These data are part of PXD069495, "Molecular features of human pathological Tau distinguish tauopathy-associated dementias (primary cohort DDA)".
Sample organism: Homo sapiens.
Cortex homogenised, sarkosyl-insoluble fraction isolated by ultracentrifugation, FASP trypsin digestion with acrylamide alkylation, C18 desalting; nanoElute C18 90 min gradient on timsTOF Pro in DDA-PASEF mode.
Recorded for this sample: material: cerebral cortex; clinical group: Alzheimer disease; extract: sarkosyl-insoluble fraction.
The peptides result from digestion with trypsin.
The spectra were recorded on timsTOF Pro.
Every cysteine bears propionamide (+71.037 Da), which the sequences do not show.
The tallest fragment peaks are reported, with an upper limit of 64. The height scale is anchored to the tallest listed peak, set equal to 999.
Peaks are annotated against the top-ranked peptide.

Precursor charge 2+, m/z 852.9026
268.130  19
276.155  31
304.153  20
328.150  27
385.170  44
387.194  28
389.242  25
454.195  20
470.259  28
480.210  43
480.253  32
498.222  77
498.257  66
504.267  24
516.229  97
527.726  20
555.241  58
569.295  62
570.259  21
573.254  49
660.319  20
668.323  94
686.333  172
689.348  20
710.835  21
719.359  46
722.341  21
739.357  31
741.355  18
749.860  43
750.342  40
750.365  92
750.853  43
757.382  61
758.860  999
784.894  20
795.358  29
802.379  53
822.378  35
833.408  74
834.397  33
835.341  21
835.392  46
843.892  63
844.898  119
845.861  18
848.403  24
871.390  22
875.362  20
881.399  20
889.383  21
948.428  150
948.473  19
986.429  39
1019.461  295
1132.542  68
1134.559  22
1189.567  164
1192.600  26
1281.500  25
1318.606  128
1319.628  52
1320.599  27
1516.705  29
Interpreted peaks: b3-H2O = 268.130, y2 = 276.155, int. PTE = 328.150, int. PTEG = 385.170, b4 = 387.194, y3 = 389.242, b5-H2O = 498.222, int. PTEGL = 498.257, y4 = 504.267, b5 = 516.229, b6-H2O = 555.241, int. PTEGLA = 569.295, b6 = 573.254, b7-H2O = 668.323, b7 = 686.333, y6 = 719.359, b8-H2O = 739.357, y14-H2O²⁺ = 749.860, y14-NH3²⁺ = 750.342, b8 = 757.382, y14²⁺ = 758.860, y15²⁺ = 802.379, y7 = 833.408, prec-H2O²⁺ = 843.892, y8 = 948.428, b10 = 986.429, y9 = 1019.461, y10 = 1132.542, y11 = 1189.567, y12 = 1318.606, y14 = 1516.705
Shortlist:
1. TSPTEGLADNTNDLEK: 0.99
PTMs: none
Matched intensity: 76%
Cleavages seen: 12 of 15
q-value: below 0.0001
Source protein: Plasma membrane calcium-transporting ATPase 3 (ATP2B3, Q16720)
Organism: Homo sapiens